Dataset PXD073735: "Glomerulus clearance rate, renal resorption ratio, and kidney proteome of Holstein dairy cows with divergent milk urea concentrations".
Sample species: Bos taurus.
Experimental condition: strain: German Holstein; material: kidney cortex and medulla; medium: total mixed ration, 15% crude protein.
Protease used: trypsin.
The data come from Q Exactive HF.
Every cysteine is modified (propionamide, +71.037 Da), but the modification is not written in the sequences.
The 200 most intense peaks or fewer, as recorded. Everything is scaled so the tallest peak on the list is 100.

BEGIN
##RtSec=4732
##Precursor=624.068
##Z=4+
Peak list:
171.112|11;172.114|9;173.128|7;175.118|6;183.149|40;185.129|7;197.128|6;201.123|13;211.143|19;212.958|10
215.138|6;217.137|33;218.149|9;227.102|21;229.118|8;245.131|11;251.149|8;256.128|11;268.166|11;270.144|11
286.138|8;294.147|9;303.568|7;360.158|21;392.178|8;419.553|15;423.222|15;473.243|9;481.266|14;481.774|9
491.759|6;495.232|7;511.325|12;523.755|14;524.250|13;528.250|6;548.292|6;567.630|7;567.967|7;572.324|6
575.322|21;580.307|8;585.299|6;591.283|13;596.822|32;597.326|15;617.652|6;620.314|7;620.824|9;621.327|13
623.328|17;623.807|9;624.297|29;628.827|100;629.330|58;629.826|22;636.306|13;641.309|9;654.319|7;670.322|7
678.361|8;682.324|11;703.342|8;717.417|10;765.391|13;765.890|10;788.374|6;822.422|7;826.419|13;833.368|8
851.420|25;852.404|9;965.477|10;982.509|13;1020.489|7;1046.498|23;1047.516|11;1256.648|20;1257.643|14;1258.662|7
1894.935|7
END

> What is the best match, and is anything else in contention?
MLDLYSQISSVPIGYNHPALM(ox)K (99%)

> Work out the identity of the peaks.
y2	294.147
y5	575.322
y7	826.419
y9	1046.498
y9^2+	523.755
y11	1256.648
y11^2+	628.827
y11^3+	419.553
y12^2+	678.361
y14^2+	765.391
y15^3+	548.292
b2	245.131
b3	360.158
b4	473.243
b5	636.306
y5-CH4SO	511.325
y9-CH4SO	982.509
y9-CH4SO^2+	491.759
y11-NH3^2+	620.314
a2	217.137
internal-PIG	268.166
internal-DLY	392.178
y11^2+ iso1	629.330
y11^2+ iso2	629.826
y14^2+ iso1	765.890
y11 iso1	1257.643

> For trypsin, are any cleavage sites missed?
There are none.

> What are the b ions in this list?
b2, b3, b4 and b5.